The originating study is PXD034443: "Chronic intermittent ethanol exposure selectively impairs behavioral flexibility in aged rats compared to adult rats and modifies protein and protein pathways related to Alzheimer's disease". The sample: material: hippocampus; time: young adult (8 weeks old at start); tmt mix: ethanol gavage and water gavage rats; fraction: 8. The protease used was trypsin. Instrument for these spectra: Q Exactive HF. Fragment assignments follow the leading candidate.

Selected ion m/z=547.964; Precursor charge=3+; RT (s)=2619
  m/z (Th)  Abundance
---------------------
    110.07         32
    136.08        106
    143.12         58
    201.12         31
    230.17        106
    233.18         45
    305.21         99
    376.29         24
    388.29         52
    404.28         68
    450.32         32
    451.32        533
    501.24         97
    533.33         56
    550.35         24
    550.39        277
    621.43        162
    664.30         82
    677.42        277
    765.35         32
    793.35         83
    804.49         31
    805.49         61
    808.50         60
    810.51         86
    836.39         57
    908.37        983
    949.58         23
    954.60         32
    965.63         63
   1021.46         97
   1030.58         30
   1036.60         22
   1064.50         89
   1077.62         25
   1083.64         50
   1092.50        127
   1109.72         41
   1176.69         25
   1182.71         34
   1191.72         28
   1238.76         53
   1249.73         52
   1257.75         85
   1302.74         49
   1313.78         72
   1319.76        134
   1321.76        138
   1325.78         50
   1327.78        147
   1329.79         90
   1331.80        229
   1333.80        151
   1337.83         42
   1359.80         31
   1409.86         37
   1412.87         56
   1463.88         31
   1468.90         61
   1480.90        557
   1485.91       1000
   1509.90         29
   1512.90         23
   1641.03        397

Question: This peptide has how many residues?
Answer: Residue count: 11.

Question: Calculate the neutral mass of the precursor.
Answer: 1640.870 Da, the result of (m/z minus 1.00728) times 3.

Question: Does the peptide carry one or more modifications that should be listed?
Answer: Affirmative: a TMTpro tag on K11.

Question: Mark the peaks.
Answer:
y1 +K(tmtpro) 451.32
y2 +V 550.39
y3 +A 621.43
b4 501.24
b5 +Y 664.30
b6 +E 793.35
b7 +D 908.37
b8 +I 1021.46
b9 +A 1092.50
a6 765.35
a9 1064.50
immonium Y 136.08
intact tag 305.21

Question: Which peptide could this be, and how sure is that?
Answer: SRQEYEDIAVK(tmtpro) (0.99)

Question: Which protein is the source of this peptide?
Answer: UDP-N-acetylglucosamine--peptide N-acetylglucosaminyltransferase 110 kDa subunit (Ogt, P56558), residues 962 to 972.

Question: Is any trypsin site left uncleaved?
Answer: 1 missed: after R2.

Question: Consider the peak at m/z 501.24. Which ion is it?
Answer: The peak at m/z 501.24 is the ion b4, which here means the first 4 residues (SRQE), charge 1+.